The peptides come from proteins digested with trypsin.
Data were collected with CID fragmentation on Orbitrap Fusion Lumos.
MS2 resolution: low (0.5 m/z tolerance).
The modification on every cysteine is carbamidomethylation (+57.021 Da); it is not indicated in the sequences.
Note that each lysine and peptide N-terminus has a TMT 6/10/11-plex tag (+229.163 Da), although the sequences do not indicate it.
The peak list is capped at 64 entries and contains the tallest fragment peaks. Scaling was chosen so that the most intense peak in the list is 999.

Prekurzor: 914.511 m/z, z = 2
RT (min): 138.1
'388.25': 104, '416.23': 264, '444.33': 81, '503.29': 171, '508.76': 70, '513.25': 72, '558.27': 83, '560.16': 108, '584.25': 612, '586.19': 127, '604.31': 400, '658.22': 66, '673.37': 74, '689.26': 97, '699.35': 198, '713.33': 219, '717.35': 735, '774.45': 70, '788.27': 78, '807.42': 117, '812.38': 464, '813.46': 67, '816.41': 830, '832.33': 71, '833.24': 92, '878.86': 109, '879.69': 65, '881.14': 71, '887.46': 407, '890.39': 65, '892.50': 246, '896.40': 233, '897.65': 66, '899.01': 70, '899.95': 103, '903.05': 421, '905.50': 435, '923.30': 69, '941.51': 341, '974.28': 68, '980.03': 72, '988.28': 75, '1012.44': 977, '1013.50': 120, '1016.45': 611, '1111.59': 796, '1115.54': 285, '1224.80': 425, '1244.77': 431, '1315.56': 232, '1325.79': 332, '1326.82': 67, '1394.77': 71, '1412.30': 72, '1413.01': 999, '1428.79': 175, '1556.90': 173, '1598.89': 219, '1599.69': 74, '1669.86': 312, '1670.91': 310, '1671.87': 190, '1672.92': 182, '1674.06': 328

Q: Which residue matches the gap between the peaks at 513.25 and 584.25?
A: The match is alanine (A): gap 71.00, residue mass 71.04.

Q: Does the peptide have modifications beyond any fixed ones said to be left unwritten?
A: No.

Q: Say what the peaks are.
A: y4 513.25; y5 584.25; y6 713.33; y7 812.38; y8 941.51; y9 1012.44; y10 1111.59; y11 1224.80; y12 1325.79; b1 416.23; b2 503.29; b3 604.31; b4 717.35; b5 816.41; b6 887.46; b7 1016.45; b8 1115.54; b10 1315.56; b11 1428.79; b12 1556.90; y8-H2O 923.30; y13-H2O 1394.77; b3-H2O 586.19; b4-H2O 699.35; a1 388.25; a4 689.26; precursor-H2O^2 905.50; y7 isotope 813.46; y9 isotope 1013.50; y12 isotope 1326.82

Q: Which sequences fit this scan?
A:
#1 WSTLVAEVEALQPR | 0.99

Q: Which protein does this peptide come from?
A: Utrophin (Utrn, E9Q6R7), residues 2065 to 2078.

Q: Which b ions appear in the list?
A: b1, b2, b3, b4, b5, b6, b7, b8, b10, b11 and b12.

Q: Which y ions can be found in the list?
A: y4, y5, y6, y7, y8, y9, y10, y11 and y12.

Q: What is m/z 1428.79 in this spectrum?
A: m/z 1428.79 is b11: the first 11 residues (WSTLVAEVEAL), charge 1+.